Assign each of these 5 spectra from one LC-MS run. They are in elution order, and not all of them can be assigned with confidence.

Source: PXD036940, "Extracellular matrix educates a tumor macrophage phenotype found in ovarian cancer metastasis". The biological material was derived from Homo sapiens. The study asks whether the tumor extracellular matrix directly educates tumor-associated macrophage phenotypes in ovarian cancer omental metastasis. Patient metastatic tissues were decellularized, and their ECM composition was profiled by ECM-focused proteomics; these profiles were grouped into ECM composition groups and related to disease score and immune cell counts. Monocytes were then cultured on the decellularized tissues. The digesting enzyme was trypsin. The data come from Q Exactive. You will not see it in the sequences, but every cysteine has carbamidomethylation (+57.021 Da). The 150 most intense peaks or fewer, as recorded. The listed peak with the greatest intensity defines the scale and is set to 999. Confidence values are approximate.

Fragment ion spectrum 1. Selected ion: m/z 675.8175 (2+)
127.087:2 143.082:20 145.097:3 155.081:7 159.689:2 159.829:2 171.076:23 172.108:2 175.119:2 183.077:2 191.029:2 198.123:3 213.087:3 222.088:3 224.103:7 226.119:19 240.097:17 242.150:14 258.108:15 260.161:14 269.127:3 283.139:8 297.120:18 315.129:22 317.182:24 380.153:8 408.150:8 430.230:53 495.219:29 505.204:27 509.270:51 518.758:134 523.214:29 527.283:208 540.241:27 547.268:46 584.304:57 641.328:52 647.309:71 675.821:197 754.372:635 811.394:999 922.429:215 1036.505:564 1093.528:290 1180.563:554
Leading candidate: GP(ox)SGPQGP(ox)GGPP(ox)GP(ox)K
Est. probability: 75%
Fragment matches: [(127.087, "int GP-CO"), (143.082, "a2"), (155.081, "int GP"), (171.076, "b2"), (198.123, "int PQ-CO"), (226.119, "int PQ"), (240.097, "b3-H2O"), (242.150, "y2-H2O"), (258.108, "b3"), (260.161, "y2"), (283.139, "int GPQ"), (297.120, "b4-H2O"), (315.129, "b4"), (317.182, "y3"), (430.230, "y4"), (495.219, "int P(ox)GGPP(ox)G"), (518.758, "y11²⁺"), (523.214, "b6-NH3"), (527.283, "y5"), (540.241, "b6"), (547.268, "y12²⁺"), (584.304, "y6"), (641.328, "y7"), (647.309, "y14²⁺"), (675.821, "parent²⁺"), (754.372, "y8"), (811.394, "y9"), (922.429, "y10-NH3"), (1036.505, "y11"), (1093.528, "y12"), (1180.563, "y13")]

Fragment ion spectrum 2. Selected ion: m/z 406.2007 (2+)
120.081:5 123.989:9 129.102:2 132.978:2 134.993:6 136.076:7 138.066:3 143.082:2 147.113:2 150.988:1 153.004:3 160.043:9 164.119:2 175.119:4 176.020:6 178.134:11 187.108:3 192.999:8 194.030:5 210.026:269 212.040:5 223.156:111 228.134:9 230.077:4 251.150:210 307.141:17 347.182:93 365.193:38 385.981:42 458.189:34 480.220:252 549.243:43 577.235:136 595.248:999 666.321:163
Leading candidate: HLNDDVV
Est. probability: 90%
Calculated monoisotopic mass: 810.3872 Da | Backbone bonds with an ion: 4 of 6 | Peptide ends: one end was not made by the enzyme
Fragment matches: [(223.156, "a2"), (228.134, "int LN"), (230.077, "int ND"), (251.150, "b2"), (347.182, "b3-H2O"), (365.193, "b3"), (458.189, "int LNDD"), (480.220, "b4"), (577.235, "b5-H2O"), (595.248, "b5")]

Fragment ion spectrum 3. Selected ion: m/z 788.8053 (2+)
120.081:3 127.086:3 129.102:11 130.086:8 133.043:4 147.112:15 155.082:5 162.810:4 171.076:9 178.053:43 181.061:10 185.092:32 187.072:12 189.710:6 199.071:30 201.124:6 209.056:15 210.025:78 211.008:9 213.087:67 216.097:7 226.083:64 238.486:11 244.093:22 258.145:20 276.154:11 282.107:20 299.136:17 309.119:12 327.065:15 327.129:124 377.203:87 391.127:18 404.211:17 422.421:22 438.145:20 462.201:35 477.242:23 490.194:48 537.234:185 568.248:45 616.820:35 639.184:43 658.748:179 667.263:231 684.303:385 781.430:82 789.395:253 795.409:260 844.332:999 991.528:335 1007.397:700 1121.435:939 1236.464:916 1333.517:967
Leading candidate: ENPDNYCFCTEK
Est. probability: 99%
Calculated monoisotopic mass: 1575.5970 Da | Backbone bonds with an ion: 10 of 11 | Peptide ends: one end was not made by the enzyme
Fragment matches: [(120.081, "immonium F"), (129.102, "y1-H2O"), (130.086, "y1-NH3"), (133.043, "immonium C(cam)"), (147.112, "y1"), (185.092, "int PD-CO"), (213.087, "int PD"), (216.097, "a2"), (226.083, "b2-H2O"), (244.093, "b2"), (258.145, "y2-H2O"), (276.154, "y2"), (327.129, "int NPD"), (377.203, "y3"), (391.127, "int CTE"), (438.145, "int NYC"), (490.194, "int PDNY"), (537.234, "y4"), (658.748, "y10-NH3²⁺"), (667.263, "y10²⁺"), (684.303, "y5"), (844.332, "y6"), (1007.397, "y7"), (1121.435, "y8"), (1236.464, "y9"), (1333.517, "y10")]

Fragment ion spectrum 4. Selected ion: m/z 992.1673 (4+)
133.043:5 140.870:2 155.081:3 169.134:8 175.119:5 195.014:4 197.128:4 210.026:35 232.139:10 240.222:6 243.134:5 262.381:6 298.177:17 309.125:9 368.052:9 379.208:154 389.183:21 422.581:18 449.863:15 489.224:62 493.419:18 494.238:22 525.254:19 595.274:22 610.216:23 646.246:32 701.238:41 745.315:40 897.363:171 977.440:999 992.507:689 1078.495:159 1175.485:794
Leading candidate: IECQDVLDCADPVTPPGECCPVCSQTPGGGNTN(deam)FGR
Est. probability: 85%
Calculated monoisotopic mass: 3964.6431 Da | Backbone bonds with an ion: 11 of 35
Fragment matches: [(133.043, "immonium C(cam)"), (155.081, "int PG"), (169.134, "int PV-CO"), (175.119, "y1"), (197.128, "int PV"), (232.139, "y2"), (243.134, "b2"), (298.177, "int PVT"), (379.208, "y3"), (489.224, "y10²⁺"), (494.238, "y4"), (595.274, "y5"), (646.246, "b5"), (701.238, "int PPGECC"), (745.315, "b6"), (977.440, "y10"), (1078.495, "y11"), (1175.485, "y22²⁺")]

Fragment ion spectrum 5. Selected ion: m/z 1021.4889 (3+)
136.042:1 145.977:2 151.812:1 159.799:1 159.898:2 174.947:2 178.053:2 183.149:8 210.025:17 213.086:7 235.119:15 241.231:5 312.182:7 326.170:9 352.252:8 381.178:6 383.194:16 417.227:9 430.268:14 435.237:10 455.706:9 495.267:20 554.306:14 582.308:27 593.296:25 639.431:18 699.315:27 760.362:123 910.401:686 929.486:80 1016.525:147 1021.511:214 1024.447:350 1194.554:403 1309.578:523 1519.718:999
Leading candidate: SLPHFLYASPDVSEPIDGLNPNEEEHR
Est. probability: 90%
Calculated monoisotopic mass: 3061.4417 Da | Backbone bonds with an ion: 11 of 26 | Peptide ends: one end was not made by the enzyme
Fragment matches: [(213.086, "int PD"), (235.119, "int PH"), (312.182, "y2"), (326.170, "int PID"), (383.194, "int PIDG"), (417.227, "b4-H2O"), (435.237, "b4"), (455.706, "y7²⁺"), (582.308, "b5"), (699.315, "y5"), (760.362, "y13²⁺"), (910.401, "y7"), (929.486, "b8"), (1016.525, "b9"), (1024.447, "y8"), (1194.554, "y10"), (1309.578, "y11"), (1519.718, "y13")]